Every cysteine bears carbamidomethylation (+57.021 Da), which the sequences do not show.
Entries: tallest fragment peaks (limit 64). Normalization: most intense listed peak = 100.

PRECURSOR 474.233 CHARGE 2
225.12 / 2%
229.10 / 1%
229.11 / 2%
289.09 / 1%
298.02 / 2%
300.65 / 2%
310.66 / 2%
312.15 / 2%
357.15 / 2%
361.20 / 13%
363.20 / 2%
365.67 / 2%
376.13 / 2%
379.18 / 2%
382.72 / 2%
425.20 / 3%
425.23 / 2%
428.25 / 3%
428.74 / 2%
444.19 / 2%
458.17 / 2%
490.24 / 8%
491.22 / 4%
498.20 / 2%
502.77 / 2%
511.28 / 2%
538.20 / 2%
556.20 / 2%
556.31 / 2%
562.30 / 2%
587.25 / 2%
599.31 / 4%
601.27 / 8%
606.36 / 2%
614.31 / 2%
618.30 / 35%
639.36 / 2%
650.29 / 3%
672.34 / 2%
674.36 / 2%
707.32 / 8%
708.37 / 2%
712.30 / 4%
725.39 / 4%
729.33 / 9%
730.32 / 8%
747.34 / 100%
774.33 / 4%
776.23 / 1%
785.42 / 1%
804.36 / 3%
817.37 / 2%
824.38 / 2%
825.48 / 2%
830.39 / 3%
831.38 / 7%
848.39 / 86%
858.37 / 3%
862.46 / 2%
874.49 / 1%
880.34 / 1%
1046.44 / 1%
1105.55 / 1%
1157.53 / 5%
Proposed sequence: VTEQEWR [very strong]
Formula: C41H62N12O14
Share of listed intensity explained: 68%
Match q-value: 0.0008
Protein: Clathrin light chain B (CLTB, P09497)
Protein positions: 123-129
Taxon: Homo sapiens
Observed mass: 946.451 Da
Matched peaks: 747.34 = y5; 848.39 = y6; 618.30 = y4; 361.20 = y2; 729.33 = y5-H2O; 490.24 = y3; 730.32 = y5-NH3; 601.27 = y4-NH3; 444.19 = QEW internal; 300.65 = y4-H2O^2+; 312.15 = b3-H2O

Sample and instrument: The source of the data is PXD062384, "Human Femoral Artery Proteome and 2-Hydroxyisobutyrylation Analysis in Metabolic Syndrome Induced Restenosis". The sample analysed here came from Homo sapiens. Peptides were produced with trypsin as the protease. Data acquired on timsTOF Pro. Note that fragments of known charge are reported as if singly charged.